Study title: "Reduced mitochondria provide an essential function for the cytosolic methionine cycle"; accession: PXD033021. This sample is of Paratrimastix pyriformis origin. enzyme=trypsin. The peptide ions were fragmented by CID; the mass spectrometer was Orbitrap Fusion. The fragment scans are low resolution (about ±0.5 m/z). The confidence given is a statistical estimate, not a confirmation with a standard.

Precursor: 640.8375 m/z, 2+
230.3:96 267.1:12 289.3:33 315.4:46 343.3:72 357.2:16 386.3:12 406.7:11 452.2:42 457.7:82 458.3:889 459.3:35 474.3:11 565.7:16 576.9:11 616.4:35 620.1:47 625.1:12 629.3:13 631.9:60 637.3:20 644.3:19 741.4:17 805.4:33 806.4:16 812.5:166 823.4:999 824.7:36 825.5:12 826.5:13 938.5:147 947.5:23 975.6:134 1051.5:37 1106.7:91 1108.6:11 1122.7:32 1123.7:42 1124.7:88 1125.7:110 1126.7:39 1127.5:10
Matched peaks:
mz,ion
289.3,y2-NH3
315.4,a1
343.3,b1
452.2,y3-NH3
458.3,b2
459.3,b2 13C
616.4,a3
631.9,precursor-H2O++
805.4,y6-H2O
812.5,b5
823.4,y6
938.5,y7
975.6,b6
1106.7,b7
Rank 1: [TMT6plex]-IDWPAYMR [0.99]
Modified residues: a TMT 6/10/11-plex tag on the N-terminus | Monoisotopic mass: 1279.6586 Da | Precursor error: +1.4 ppm | Explained intensity: 76% | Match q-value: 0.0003 | Organism: Paratrimastix pyriformis